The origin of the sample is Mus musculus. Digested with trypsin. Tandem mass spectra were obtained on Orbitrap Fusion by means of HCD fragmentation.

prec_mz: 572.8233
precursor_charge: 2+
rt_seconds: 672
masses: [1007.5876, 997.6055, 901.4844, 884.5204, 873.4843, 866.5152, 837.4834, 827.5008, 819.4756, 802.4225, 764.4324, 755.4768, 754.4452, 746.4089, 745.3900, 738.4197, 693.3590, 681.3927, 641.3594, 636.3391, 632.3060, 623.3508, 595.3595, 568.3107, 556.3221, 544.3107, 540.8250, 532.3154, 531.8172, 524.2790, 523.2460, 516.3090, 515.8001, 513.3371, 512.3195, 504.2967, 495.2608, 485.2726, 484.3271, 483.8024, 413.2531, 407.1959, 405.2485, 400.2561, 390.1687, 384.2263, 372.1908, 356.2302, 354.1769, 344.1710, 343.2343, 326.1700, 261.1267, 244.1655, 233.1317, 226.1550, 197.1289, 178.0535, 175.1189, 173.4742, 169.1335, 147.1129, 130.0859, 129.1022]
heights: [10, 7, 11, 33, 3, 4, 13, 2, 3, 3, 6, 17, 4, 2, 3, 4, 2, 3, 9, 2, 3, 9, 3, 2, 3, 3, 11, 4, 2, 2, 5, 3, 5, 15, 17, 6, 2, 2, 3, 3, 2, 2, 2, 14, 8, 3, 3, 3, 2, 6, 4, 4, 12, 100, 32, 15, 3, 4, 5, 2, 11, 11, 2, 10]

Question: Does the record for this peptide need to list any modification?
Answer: Yes, specifically oxidation on M1 and a diglycine remnant of ubiquitin on K4.

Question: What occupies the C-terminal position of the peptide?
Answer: K, lysine.

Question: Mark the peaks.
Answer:
129.1022 → y1-H2O
130.0859 → y1-NH3
147.1129 → y1
197.1289 → b2-CH4SO
226.1550 → y2-H2O
233.1317 → a2
244.1655 → y2
261.1267 → b2
326.1700 → b3-CH4SO
343.2343 → y3
354.1769 → int. EK[+114.0429]-H2O
356.2302 → int. K[+114.0429]L
372.1908 → int. EK[+114.0429]
390.1687 → b3
400.2561 → y4
413.2531 → int. K[+114.0429]LG
485.2726 → int. LEK[+114.0429]
512.3195 → int. K[+114.0429]LGV
513.3371 → y5
540.8250 → prec-CH4SO²⁺
568.3107 → b4-CH4SO
632.3060 → b4
681.3927 → b5-CH4SO
738.4197 → b6-CH4SO
745.3900 → b5
755.4768 → y6
837.4834 → b7-CH4SO
866.5152 → y7-H2O
873.4843 → a7
884.5204 → y7
901.4844 → b7
997.6055 → y8

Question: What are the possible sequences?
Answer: M[+15.9949]LEK[+114.0429]LGVPK 99%

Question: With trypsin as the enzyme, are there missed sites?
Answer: None present.

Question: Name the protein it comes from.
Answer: Allograft inflammatory factor 1 (Aif1, O70200), residues 73 to 81; the same sequence is also encoded elsewhere (other genes: 2).

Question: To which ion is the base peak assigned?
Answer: At m/z 244.1655: y2, corresponding to the last 2 residues (PK), charge 1+.

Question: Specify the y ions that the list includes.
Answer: y1, y2, y3, y4, y5, y6, y7 and y8.